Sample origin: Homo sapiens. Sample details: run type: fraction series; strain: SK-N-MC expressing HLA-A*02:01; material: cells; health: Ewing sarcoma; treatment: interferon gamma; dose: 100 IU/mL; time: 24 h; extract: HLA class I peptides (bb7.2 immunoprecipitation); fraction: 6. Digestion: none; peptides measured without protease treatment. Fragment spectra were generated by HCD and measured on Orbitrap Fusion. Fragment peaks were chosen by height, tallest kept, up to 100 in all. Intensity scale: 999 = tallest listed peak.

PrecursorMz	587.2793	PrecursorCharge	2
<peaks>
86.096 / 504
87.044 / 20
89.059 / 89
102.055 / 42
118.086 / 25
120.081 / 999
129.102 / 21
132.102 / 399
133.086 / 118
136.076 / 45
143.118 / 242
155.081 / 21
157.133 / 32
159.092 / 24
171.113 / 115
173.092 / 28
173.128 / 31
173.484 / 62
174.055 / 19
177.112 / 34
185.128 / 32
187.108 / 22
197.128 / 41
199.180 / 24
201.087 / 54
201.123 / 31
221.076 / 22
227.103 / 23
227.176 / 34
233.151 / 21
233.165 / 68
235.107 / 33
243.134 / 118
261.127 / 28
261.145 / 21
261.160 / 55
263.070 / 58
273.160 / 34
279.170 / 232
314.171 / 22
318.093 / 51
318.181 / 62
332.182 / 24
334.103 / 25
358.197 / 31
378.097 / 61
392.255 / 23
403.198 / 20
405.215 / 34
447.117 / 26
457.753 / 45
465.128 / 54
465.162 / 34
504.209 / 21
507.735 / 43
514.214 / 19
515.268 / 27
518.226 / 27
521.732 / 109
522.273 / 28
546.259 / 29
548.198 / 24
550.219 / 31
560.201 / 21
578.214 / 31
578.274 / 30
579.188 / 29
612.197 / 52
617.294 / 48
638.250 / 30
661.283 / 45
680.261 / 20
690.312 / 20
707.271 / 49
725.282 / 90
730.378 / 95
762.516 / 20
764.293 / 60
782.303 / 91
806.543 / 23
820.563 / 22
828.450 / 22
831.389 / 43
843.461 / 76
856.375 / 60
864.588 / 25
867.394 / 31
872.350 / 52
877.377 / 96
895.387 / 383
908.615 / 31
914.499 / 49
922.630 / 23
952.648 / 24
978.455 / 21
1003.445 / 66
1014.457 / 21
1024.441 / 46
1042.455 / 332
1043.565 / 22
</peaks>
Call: GLFSDDM[Oxidation]LFL (very high)
Chemical formula: C54H80N10O17S
Calculated monoisotopic mass: 1172.5424 Da
Precursor error: +1.4 ppm
Backbone bonds with an ion: 6 of 9
Source protein: WD repeat-containing protein 47 (WDR47, O94967)
Residues: 43-52
Peak annotations:
m/z 120.081: immonium F
m/z 86.096: immonium L/I
m/z 132.102: y1
m/z 895.387: b8
m/z 1042.455: b9
m/z 143.118: a2
m/z 279.170: y2
m/z 171.113: b2
m/z 877.377: b8-18
m/z 782.303: b7
m/z 1003.445: y8
m/z 318.181: b3
m/z 378.097: int(DDM[Oxidation])
m/z 764.293: b7-18
m/z 856.375: y7
m/z 263.070: int(DM[Oxidation])
m/z 261.160: y2-18
m/z 465.128: int(SDDM[Oxidation])
m/z 318.093: int(SDD)
m/z 1024.441: b9-18
m/z 831.389: b8-64
m/z 405.215: b4
m/z 465.162: int(FSDD)
m/z 235.107: int(FS)
m/z 867.394: a8
m/z 578.274: prec-18^2
m/z 261.127: int(M[Oxidation]L)
m/z 392.255: y3
m/z 1014.457: a9
m/z 978.455: b9-64